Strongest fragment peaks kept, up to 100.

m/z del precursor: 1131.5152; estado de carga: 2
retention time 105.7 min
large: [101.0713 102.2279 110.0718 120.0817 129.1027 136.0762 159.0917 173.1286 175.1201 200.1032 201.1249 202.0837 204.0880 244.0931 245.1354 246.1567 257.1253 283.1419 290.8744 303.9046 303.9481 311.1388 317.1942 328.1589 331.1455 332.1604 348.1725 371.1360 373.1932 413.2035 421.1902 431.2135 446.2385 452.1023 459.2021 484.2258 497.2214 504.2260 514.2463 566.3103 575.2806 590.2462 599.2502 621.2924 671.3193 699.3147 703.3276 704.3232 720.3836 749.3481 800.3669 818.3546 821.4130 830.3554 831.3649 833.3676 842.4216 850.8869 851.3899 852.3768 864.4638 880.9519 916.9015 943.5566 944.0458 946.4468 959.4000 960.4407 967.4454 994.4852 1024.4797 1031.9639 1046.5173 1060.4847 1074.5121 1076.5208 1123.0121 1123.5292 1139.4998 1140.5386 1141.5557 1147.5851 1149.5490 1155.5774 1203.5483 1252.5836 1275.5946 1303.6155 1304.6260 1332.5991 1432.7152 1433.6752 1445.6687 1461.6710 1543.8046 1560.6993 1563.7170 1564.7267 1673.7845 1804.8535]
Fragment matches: {"110.0718": "immonium H", "120.0817": "immonium F", "136.0762": "immonium Y", "173.1286": "a(2)", "175.1201": "y(1)", "201.1249": "b(2)", "413.2035": "b(4)-H2O", "431.2135": "b(4)", "671.3193": "a(6)", "699.3147": "b(6)", "830.3554": "b(7)", "850.8869": "y(13)²⁺", "851.3899": "y(13)²⁺ M+1", "864.4638": "y(7)", "959.4000": "b(8)", "1123.0121": "p-NH3²⁺", "1123.5292": "y(9)-NH3", "1303.6155": "y(10)", "1563.7170": "y(12)"}
Interpretation: SIETMHMEYFEEAVNYLR, fairly confident, 90%
Theoretical neutral mass: 2261.0133 Da
Mass error: +1.1 ppm
Intensity explained: 17%
From protein: Acyl-coenzyme A thioesterase 2, mitochondrial (Acot2, Q9QYR9)
Location: 240-257
Organism: Mus musculus
Precursor neutral mass: 2261.016 Da
Order not shown by the fragments: S1-I2, E3-T4, Y9-E11, E12-L17

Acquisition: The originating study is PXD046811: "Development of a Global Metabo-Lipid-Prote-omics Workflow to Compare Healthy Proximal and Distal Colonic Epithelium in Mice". Material from Mus musculus was analysed. MTBE/MeOH/NH4Cl extraction; protein pellet lysed in urea, reduced, alkylated, trypsin digested, C18 desalted; nanoLC Q Exactive HF-X, DDA, positive mode. Recorded for this sample: genotype: wild type; health: healthy. Proteolysis was carried out with trypsin. Precursors were fragmented using HCD; instrument: Q Exactive HF-X.